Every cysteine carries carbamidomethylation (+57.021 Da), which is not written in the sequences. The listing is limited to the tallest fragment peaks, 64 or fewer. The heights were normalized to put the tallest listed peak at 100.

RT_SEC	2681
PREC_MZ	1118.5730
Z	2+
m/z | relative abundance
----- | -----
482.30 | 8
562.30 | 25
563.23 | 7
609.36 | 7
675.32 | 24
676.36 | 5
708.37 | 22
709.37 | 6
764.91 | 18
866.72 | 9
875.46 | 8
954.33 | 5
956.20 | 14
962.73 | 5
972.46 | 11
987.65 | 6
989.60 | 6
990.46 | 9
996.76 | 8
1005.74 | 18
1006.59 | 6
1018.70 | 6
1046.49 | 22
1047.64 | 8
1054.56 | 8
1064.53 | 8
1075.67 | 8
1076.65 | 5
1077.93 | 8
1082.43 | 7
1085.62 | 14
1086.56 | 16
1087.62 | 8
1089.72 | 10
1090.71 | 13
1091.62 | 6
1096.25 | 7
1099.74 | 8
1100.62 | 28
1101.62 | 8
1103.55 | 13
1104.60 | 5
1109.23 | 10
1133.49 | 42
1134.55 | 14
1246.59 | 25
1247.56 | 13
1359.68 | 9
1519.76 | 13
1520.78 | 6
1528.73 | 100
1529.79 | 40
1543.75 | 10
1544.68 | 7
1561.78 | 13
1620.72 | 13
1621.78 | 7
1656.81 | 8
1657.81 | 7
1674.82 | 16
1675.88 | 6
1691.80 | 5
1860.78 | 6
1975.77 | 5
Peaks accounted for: 562.30: y4 | 675.32: y5 | 875.46: y7 | 989.60: y8 | 1046.49: y9 | 1133.49: y10 | 1246.59: y11 | 1359.68: y12 | 1519.76: y13 | 1620.72: y14 | 1691.80: y15 | 1005.74: y19++ | 990.46: b10 | 1103.55: b11 | 1561.78: b16 | 1674.82: b17 | 1860.78: b18 | 1085.62: b11-H2O | 1543.75: b16-H2O | 1656.81: b17-H2O | 972.46: b10-H2O or y8-NH3 | 563.23: y4 isotope | 676.36: y5 isotope | 1047.64: y9 isotope | 1104.60: b11 isotope | 1134.55: y10 isotope | 1520.78: y13 isotope | 1621.78: y14 isotope | 1675.88: b17 isotope
Candidate peptides:
* LIGSSSATCIISGNTVIWDNK: 0.99
Modifications: only the fixed ones
Formula: C96H158N26O33S
Calculated mass: 2235.1205 Da
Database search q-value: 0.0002

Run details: Sample details: run type: standard; material: synthetic tryptic peptide pool. Instrument: Orbitrap Fusion ETD (fragmentation by CID). Expect fragment mass errors of up to 0.5 m/z. Material: synthetic peptides.